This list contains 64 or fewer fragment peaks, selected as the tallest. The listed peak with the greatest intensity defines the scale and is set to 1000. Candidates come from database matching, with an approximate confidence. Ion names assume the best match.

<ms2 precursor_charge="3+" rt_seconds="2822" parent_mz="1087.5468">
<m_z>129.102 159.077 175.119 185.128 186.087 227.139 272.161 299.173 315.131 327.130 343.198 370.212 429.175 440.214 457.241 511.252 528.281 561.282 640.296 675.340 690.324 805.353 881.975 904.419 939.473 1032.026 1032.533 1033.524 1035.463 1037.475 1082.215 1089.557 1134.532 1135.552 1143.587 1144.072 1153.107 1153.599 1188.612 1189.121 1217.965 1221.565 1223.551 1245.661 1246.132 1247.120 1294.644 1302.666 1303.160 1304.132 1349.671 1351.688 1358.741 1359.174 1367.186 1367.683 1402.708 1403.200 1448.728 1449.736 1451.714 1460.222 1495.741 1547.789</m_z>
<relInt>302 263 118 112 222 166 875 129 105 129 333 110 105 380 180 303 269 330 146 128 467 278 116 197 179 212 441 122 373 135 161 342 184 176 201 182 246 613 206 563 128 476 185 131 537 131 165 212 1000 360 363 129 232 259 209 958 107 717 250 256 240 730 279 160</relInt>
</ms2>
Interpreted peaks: 175.119: y(1) | 561.282: y(5) | 690.324: y(6) | 805.353: y(7) | 904.419: y(8) | 1035.463: y(9) | 1134.532: y(10) | 1221.565: y(11) | 1349.671: y(12) | 675.340: y(12)²⁺ | 1448.728: y(13) | 1547.789: y(14) | 1032.026: y(19)²⁺ | 1153.107: y(21)²⁺ | 1188.612: y(22)²⁺ | 1302.666: y(24)²⁺ | 1367.186: y(25)²⁺ | 1402.708: y(26)²⁺ | 159.077: b(2) | 272.161: b(3) | 343.198: b(4) | 457.241: b(5) | 528.281: b(6) | 440.214: b(5)-NH3 | 511.252: b(6)-NH3 | 640.296: b(7)-NH3 | 185.128: AL internal | 186.087: AN internal | 299.173: LAN internal | 315.131: NAE internal | 370.212: ALAN internal | 429.175: NAEN internal | 1032.533: y(19)²⁺ iso1 | 1153.599: y(21)²⁺ iso1 | 1189.121: y(22)²⁺ iso1 | 1449.736: y(13) iso1
Interpretation: SALANAENNAELSVDTLVVKSVMVDEGPTMR (confident)
Calculated monoisotopic mass: 3259.6064 Da; Explained intensity: 54%; Bonds covered: 20 of 30; Source protein: Large ribosomal subunit protein uL22 (rplV, B2UMT4); Taxon: Akkermansia muciniphila

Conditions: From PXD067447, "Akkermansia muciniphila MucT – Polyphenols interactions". Taxon: Akkermansia muciniphila ATCC BAA-835. Sample conditions: strain: MucT (ATCC BAA-835); material: cells; medium: basal medium; treatment: vehicle control; time: 21 h. The proteins underwent trypsin digestion. Run on Orbitrap Exploris 480, fragmented with HCD.